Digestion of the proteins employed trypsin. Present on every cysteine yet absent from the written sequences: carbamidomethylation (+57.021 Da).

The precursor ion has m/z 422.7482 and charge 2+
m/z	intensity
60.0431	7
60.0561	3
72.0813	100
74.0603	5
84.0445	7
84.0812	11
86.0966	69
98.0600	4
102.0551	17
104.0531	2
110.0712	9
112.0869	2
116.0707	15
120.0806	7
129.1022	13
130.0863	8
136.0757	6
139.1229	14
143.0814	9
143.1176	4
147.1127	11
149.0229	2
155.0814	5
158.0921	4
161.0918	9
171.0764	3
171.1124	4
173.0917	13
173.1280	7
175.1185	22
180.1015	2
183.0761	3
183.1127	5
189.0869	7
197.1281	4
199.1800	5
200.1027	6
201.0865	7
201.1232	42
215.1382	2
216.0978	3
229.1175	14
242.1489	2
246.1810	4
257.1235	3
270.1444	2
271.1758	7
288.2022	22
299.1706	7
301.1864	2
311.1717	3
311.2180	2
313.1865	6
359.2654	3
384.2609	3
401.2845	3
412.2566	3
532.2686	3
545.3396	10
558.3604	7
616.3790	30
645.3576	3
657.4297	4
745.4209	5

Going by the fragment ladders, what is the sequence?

Converting the precursor at m/z 422.7482 (2+) to neutral mass gives 843.482 Da.

From the C-terminus, the y series, with water plus one proton (19.018) as its origin:
y1 175.1185: +156.1007 = R
y2 288.2022: +113.0837 = L/I
y3 401.2845: +113.0823 = L/I
y5 545.3396: +144.0551 = a gap, perhaps G + S
y6 616.3790: +71.0394 = A
y7 745.4209: +129.0419 = E
Subtracting the last y ion from MH+: 99.07 = V

Result: VEA<gap 144.0551>LLR, incomplete where a mass is shown. I and L are not distinguished.

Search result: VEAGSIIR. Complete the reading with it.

144.0551: GS, 144.053 by calculation
Total: 843.481 Da calculated, 843.482 Da from the precursor.

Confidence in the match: near certain, 99%
Fragment ions: immonium S (60.0431), immonium V (72.0813), immonium E-18 (84.0445), immonium L/I (86.0966), immonium E (102.0551), immonium R-17 (112.0869), y1-17 (158.0921), int EA-28 (173.0917), y1 (175.1185), int EA-18 (183.0761), int EA (201.0865), a2 (201.1232), int AGS (216.0978), b2 (229.1175), y2-17 (271.1758), y2 (288.2022), y3-17 (384.2609), y3 (401.2845), y5 (545.3396), y6 (616.3790), y7 (745.4209)